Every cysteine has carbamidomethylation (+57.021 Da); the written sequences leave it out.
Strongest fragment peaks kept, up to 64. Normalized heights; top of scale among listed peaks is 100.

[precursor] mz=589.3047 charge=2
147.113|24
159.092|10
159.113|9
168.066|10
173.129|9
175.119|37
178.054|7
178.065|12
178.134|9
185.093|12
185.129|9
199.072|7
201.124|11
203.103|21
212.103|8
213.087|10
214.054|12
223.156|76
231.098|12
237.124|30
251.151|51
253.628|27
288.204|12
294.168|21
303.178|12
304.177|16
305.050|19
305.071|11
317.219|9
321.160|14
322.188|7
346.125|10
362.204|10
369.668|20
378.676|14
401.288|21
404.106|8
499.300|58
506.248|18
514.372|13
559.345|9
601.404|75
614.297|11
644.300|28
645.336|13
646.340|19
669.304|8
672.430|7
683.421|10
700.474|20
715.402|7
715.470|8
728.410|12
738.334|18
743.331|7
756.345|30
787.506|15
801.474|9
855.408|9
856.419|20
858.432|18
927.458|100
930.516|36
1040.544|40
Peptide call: HLALEEFYR, 99%
Modified residues: none
Molecular formula: C55H80N14O15
Calculated mass: 1176.5928 Da
Precursor mass error: +1.8 ppm
Cleavages seen: 6 of 8
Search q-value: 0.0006
Neutral mass: 1176.595 Da
Residues the ladder does not order: E6-Y8
Annotation:
147.113|24 (unknown)
159.092|10 (unknown)
159.113|9 (unknown)
168.066|10 (unknown)
173.129|9 (unknown)
175.119|37 (y1)
178.054|7 (unknown)
178.065|12 (unknown)
178.134|9 (unknown)
185.093|12 (unknown)
185.129|9 (unknown)
199.072|7 (unknown)
201.124|11 (unknown)
203.103|21 (unknown)
212.103|8 (unknown)
213.087|10 (unknown)
214.054|12 (unknown)
223.156|76 (a2)
231.098|12 (unknown)
237.124|30 (unknown)
251.151|51 (b2)
253.628|27 (unknown)
288.204|12 (unknown)
294.168|21 (unknown)
303.178|12 (unknown)
304.177|16 (b3-H2O)
305.050|19 (unknown)
305.071|11 (unknown)
317.219|9 (unknown)
321.160|14 (y2-NH3)
322.188|7 (b3)
346.125|10 (unknown)
362.204|10 (unknown)
369.668|20 (unknown)
378.676|14 (unknown)
401.288|21 (unknown)
404.106|8 (unknown)
499.300|58 (unknown)
506.248|18 (unknown)
514.372|13 (unknown)
559.345|9 (unknown)
601.404|75 (unknown)
614.297|11 (y4)
644.300|28 (unknown)
645.336|13 (unknown)
646.340|19 (unknown)
669.304|8 (unknown)
672.430|7 (unknown)
683.421|10 (unknown)
700.474|20 (unknown)
715.402|7 (unknown)
715.470|8 (unknown)
728.410|12 (unknown)
738.334|18 (unknown)
743.331|7 (y5)
756.345|30 (unknown)
787.506|15 (unknown)
801.474|9 (unknown)
855.408|9 (unknown)
856.419|20 (y6)
858.432|18 (unknown)
927.458|100 (y7)
930.516|36 (unknown)
1040.544|40 (y8)

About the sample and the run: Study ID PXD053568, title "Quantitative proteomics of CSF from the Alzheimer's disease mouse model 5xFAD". The sample was prepared from Mus musculus. Conditions of this sample: material: cerebrospinal fluid. Protease for the digest: trypsin. Fragment spectra were generated by HCD and measured on Q Exactive HF.